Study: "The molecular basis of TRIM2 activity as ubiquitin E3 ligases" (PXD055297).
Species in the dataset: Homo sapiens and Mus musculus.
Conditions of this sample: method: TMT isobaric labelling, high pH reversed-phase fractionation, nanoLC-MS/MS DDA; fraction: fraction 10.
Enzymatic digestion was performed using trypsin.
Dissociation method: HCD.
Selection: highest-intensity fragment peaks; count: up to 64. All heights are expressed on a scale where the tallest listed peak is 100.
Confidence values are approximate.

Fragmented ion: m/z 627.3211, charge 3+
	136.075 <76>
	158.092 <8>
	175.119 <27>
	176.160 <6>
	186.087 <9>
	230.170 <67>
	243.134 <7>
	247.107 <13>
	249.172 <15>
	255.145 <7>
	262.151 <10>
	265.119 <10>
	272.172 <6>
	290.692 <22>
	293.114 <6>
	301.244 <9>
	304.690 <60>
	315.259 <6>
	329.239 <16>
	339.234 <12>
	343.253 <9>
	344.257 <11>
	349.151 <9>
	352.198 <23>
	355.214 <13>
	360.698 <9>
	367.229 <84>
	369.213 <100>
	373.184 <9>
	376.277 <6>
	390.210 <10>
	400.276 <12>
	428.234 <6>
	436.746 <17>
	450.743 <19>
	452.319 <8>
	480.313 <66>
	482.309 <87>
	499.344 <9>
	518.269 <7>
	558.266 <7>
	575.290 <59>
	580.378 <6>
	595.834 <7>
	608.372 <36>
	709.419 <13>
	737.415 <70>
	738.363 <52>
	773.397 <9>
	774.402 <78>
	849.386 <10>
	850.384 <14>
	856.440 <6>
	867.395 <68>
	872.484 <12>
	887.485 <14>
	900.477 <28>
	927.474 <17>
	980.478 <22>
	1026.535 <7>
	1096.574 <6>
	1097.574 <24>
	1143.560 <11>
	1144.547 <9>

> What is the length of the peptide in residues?
Peptide length = 13 residues.

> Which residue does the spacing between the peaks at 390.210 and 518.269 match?
The gap amounts to 128.059; the matching residue is glutamine (Q) at residue mass 128.059.

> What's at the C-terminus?
R, arginine.

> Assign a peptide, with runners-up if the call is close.
[TMT6plex]-HLQEYIEYGQQSR, 0.99

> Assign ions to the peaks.
* 136.08 = Imm-Y
* 158.09 = y1-NH3+
* 175.12 = y1+
* 186.09 = internal GQ
* 230.17 = intact tag
* 243.13 = internal IE
* 262.15 = y2+
* 265.12 = internal EY-CO
* 293.11 = internal EY
* 304.69 = b3++
* 339.23 = a1+
* 349.15 = internal YGQ
* 360.70 = b4-NH3++
* 367.23 = b1+
* 369.21 = b4++
* 373.18 = y3-NH3+
* 390.21 = y3+
* 450.74 = b5++
* 452.32 = a2+
* 480.31 = b2+
* 518.27 = y4+
* 558.27 = y5-NH3+
* 575.29 = y5+
* 580.38 = a3+
* 608.37 = b3+
* 709.42 = a4+
* 737.42 = b4+
* 849.39 = y7-H2O+
* 867.40 = y7+
* 872.48 = a5+
* 900.48 = b5+
* 980.48 = y8+

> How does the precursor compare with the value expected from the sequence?
The deviation from the calculated m/z of 627.3215 is -0.7 ppm.